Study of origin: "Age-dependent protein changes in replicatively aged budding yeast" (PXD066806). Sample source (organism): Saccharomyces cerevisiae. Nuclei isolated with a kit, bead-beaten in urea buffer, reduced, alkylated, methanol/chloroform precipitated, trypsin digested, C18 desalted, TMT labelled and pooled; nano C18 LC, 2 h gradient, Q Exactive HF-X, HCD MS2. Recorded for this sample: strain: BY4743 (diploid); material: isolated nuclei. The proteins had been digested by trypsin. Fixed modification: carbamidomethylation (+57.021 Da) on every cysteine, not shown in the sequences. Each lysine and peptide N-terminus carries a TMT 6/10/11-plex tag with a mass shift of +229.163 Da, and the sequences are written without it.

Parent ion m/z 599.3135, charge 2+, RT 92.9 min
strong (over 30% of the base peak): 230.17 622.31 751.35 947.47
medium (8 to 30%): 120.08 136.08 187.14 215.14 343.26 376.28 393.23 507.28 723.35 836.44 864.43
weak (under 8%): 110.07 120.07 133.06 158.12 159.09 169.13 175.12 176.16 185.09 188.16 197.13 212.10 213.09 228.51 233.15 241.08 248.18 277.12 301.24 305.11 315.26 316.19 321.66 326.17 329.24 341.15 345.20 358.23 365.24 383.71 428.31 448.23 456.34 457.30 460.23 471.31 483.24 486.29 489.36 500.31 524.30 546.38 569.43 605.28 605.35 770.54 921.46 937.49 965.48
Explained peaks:
120.07 y1+
136.08 imm(Y)
215.14 y2-H2O+
230.17 cleaved tag
233.15 y2+
316.19 y3-H2O+
365.24 a1+
393.23 b1+
507.28 b2+
605.28 b3-NH3+
622.31 b3+
723.35 a4+
751.35 b4+
836.44 a5+
864.43 b5+
937.49 a6+
947.47 b6-H2O+
965.48 b6+
Peptide: YNDELTLT
Estimated probability: 99%
Other contenders: nothing close
Modifications: only the fixed ones
Formula: C50[13C]4H85N10[15N]O19
Theoretical neutral mass: 1196.6128 Da
Precursor mass error: -0.3 ppm
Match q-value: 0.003
Measured neutral mass: 1196.612 Da
Order taken from the database: none